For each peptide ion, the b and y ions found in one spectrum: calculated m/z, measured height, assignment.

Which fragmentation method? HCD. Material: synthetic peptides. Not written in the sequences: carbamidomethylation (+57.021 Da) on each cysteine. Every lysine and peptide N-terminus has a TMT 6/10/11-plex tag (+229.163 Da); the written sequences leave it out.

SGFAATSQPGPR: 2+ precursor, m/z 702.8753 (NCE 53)
521.292;9999 b3
592.329;8944 b4
374.224;7367 b2
317.202;5966 b1
175.119;4912 y1
426.246;4560 y4
663.366;3859 b5
272.172;2280 y2
329.193;877 y3
764.414;877 b6
407.214;526 y8++
641.337;526 y6
554.305;175 y5
742.384;175 y7
813.421;175 y8
851.446;175 b7

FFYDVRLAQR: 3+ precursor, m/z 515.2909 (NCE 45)
371.738;9999 y6++
175.119;6899 y1
377.239;5698 b1
487.299;4899 y4
524.307;3798 b2
802.397;3100 b4
374.215;2600 y3
687.370;900 b3
303.178;800 y2
322.204;800 y5++
529.287;500 b6++
901.466;200 b5

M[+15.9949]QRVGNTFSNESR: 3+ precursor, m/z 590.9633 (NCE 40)
262.151;9999 y2
592.269;3798 y5
175.119;3701 y1
739.337;3200 y6
1011.449;1999 y9
697.842;1899 y12++
840.385;1300 y7
1110.517;1200 y10
505.237;1000 y4
633.813;800 y11++
954.428;600 y8
391.194;500 y3
377.206;400 b1
516.777;300 b7++
690.848;300 b10++
755.370;300 b11++
331.186;200 b3++
466.253;200 b6++
590.311;200 b8++

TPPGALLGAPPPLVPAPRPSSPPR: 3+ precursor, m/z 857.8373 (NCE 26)
1121.147;9999 y23++
331.218;8208 b1
782.952;6411 y15++
1007.609;3591 b9
846.981;2309 y17++
903.523;1539 y18++
1072.621;1282 y22++
766.466;1026 b6
960.065;1026 y19++
653.382;769 b5
818.470;769 y16++
879.550;769 b7
175.119;513 y1
369.224;513 y3
531.296;513 y10++
734.425;513 y14++
936.572;513 b8
966.585;513 b18++
1024.094;513 y21++
1061.585;513 y10
447.251;257 y8++
640.341;257 y6
995.583;257 y20++
1102.144;257 b21++

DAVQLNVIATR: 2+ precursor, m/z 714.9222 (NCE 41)
643.361;9999 b4
870.488;8100 b6
175.119;7997 y1
345.197;7099 b1
515.303;6699 b3
416.234;6098 b2
1084.647;6098 y10
756.445;3899 b5
969.557;3000 b7
914.542;2600 y8
786.483;1899 y7
1013.610;1700 y9
347.204;1600 y3
673.399;1500 y6
276.167;1100 y2
460.288;1100 y4
559.356;900 y5
1082.641;600 b8
1254.725;600 b10
1153.678;300 b9